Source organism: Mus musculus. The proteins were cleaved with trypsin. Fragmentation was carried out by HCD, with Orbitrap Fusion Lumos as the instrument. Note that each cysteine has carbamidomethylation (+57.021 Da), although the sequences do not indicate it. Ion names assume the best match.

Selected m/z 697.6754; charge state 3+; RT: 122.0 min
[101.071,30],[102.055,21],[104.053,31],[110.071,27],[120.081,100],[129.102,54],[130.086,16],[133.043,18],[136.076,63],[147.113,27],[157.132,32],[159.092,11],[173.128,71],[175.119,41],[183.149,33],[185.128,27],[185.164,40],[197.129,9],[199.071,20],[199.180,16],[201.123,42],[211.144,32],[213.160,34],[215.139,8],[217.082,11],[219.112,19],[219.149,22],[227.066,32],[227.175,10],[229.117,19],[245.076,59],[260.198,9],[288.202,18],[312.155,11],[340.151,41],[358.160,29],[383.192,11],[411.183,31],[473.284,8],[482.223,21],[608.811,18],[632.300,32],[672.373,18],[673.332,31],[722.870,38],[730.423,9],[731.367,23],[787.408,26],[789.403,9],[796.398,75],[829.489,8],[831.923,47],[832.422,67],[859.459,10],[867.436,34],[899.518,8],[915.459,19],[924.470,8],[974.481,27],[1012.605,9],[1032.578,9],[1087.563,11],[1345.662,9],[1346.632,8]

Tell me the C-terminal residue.
Arginine (R)

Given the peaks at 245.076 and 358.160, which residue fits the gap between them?
The gap is 113.084, which matches leucine or isoleucine (L/I), residue mass 113.084.

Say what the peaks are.
175.119	y1
632.300	y5
731.367	y6
859.459	y7
974.481	y8
1087.563	y9
608.811	y10²⁺
1345.662	y11
673.332	y11²⁺
722.870	y12²⁺
796.398	y13²⁺
831.923	y14²⁺
867.436	y15²⁺
245.076	b2
358.160	b3
787.408	y13-H2O²⁺
915.459	y16-NH3²⁺
227.066	b2-H2O
340.151	b3-H2O
411.183	b4-H2O
482.223	b5-H2O
102.055	a1
217.082	a2
157.132	LA-CO internal
185.128	LA internal
201.123	DL-CO internal
219.112	AF internal
229.117	DL internal
101.071	immonium Q
120.081	immonium F
832.422	y14²⁺+i

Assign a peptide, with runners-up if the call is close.
EDLAAFVEELDKVEAQER
Chance of being right: 0.99

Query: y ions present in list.
y1, y5, y6, y7, y8, y9, y10, y11, y12, y13, y14 and y15.

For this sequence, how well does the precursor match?
Compared with the calculated m/z (697.6795), the error amounts to -5.9 ppm.